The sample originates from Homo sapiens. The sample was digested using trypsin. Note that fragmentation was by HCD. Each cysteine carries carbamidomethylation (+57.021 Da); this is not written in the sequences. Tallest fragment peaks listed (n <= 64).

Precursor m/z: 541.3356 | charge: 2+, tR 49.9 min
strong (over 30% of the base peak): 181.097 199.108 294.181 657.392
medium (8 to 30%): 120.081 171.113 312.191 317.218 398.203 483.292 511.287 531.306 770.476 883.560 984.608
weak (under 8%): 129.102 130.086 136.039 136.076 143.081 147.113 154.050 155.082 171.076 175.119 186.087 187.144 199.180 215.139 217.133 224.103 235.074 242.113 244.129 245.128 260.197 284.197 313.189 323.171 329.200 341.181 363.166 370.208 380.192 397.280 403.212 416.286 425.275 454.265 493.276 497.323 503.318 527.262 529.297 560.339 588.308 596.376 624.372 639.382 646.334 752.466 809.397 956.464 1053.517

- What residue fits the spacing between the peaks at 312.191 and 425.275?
  The spacing of 113.084 matches leucine or isoleucine (L/I), whose residue mass is 113.084.

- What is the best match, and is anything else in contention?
  PTILPGSVGIK
Certainty: 0.99

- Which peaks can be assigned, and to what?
  147.113 [y1]; 260.197 [y2]; 317.218 [y3]; 416.286 [y4]; 503.318 [y5]; 560.339 [y6]; 657.392 [y7]; 329.200 [y7++]; 770.476 [y8]; 883.560 [y9]; 984.608 [y10]; 199.108 [b2]; 312.191 [b3]; 425.275 [b4]; 129.102 [y1-H2O]; 130.086 [y1-NH3]; 639.382 [y7-H2O]; 752.466 [y8-H2O]; 181.097 [b2-H2O]; 294.181 [b3-H2O]; 171.113 [a2]; 284.197 [a3]; 397.280 [a4]; 155.082 [internal-PG]; 187.144 [internal-TI-CO]; 215.139 [internal-TI]; 224.103 [internal-PGS-H2O]; 242.113 [internal-PGS]; 244.129 [internal-GSV]; 341.181 [internal-PGSV]; 398.203 [internal-PGSVG]; 511.287 [internal-PGSVGI]

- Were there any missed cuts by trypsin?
  No missed sites.

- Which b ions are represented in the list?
  b2, b3 and b4.

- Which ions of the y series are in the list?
  y1, y2, y3, y4, y5, y6, y7, y8, y9 and y10.